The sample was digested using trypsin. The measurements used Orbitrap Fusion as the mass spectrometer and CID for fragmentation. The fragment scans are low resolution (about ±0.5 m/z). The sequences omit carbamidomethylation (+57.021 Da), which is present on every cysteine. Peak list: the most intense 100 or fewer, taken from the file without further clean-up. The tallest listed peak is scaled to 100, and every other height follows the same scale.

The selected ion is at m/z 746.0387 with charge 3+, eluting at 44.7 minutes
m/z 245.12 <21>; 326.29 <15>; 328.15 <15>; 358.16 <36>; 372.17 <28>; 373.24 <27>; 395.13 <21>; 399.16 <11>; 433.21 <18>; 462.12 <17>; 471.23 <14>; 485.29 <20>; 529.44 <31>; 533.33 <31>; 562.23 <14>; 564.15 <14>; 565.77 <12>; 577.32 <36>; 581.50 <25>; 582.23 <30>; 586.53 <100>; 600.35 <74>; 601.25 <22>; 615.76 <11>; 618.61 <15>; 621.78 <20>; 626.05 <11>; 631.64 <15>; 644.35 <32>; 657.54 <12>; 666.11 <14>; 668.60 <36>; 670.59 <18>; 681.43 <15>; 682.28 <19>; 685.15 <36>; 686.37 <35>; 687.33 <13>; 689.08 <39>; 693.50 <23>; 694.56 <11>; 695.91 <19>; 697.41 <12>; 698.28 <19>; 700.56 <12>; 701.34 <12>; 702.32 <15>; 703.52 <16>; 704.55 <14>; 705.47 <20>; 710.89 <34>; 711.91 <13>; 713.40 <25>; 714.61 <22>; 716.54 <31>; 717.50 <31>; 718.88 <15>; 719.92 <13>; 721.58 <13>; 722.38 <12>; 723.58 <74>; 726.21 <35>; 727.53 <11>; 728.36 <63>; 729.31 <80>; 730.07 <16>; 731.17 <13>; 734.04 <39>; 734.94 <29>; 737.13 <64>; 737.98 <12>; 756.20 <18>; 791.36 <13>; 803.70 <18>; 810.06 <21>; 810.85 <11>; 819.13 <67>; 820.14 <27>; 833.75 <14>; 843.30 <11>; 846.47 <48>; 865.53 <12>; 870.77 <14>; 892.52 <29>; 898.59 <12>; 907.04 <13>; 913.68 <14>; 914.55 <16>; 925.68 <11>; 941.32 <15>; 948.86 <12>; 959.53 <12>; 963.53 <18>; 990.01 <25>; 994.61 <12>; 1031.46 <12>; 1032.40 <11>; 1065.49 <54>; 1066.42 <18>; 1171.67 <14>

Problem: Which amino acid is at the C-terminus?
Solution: Arginine (R)

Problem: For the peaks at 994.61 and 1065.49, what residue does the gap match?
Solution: Subtraction gives 70.88, which matches the residue mass of alanine (A) (71.04).

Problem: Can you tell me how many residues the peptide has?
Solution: Length: 23 residues.

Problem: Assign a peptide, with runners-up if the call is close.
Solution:
#1 VAAGETAPPAEAPVETPADDTAR (high)

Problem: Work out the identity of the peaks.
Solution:
577.32: y5
846.47: y8 +TPA
1171.67: y11 +PVE
586.53: y11 2+
621.78: y12 2+ +A
819.13: y16 2+
529.44: b6
600.35: b7 +A
697.41: b8 +P
865.53: b10 +PA
994.61: b11 +E
1065.49: b12 +A
533.33: b12 2+
631.64: b14 2+ +PV
695.91: b15 2+ +E
1031.46: b22 2+
601.25: b7 isotope
1066.42: b12 isotope

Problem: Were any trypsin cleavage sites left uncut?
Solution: Missed sites: 0.

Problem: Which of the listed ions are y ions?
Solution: y5, y8, y11, y12 and y16.

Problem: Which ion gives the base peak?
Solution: The ion at m/z 586.53 is y11 2+, corresponding to the last 11 residues (PVETPADDTAR), charge 2+.

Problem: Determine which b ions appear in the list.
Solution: b6, b7, b8, b10, b11, b12, b14, b15 and b22.